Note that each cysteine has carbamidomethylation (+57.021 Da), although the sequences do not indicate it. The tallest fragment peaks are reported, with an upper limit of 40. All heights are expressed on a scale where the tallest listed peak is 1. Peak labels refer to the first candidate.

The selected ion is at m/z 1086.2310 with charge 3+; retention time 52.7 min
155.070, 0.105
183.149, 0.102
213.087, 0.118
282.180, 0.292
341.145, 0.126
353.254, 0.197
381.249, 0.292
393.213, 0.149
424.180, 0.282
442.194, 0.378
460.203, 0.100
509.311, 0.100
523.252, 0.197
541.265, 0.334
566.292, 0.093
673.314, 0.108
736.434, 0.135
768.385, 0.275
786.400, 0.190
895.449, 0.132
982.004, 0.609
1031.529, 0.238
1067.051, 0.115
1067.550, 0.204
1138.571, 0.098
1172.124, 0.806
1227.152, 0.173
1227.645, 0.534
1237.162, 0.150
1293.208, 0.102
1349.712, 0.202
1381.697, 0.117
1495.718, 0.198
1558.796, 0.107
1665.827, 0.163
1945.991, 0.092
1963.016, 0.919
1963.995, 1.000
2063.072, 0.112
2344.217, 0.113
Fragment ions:
1963.016: y18
1172.124: y22^2+
982.004: y18^2+
1227.645: y23-17^2+
442.194: b4-18
541.265: b5-18
381.249: int(PIAV)
282.180: int(PIA)
768.385: b7-18
1031.529: y19^2+
1067.550: y20^2+ 13C
1349.712: y25^2+
1495.718: y13
786.400: b7
1227.152: y23-18^2+
1665.827: y15
895.449: y8
341.145: b3-18
213.087: b2-18
1067.051: y20^2+
2344.217: b22-18
673.314: b6
460.203: b4
1138.571: y10
566.292: y5
Peptide call: ETQTVNIQPIAVPSIAVDELKDITDNFGTK (confidence 0.90)
Formula: C143H234N36O50; Monoisotopic mass: 3255.6875 Da; Intensity explained: 70%; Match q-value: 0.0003; Neutral mass: 3255.671 Da; Order not shown by the fragments: E1-T4, P9-I10, P13-I15, A16-V17, D18-L20, K21-D22, I23-D25, N26-K30

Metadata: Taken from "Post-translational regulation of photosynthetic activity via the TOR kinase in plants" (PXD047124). Species sampled: Nicotiana benthamiana. Sample conditions: material: leaf; treatment: biotin labelling; extract: streptavidin enrichment of biotinylated proteins. The proteins had been digested by trypsin. Run on Q Exactive, fragmented with HCD.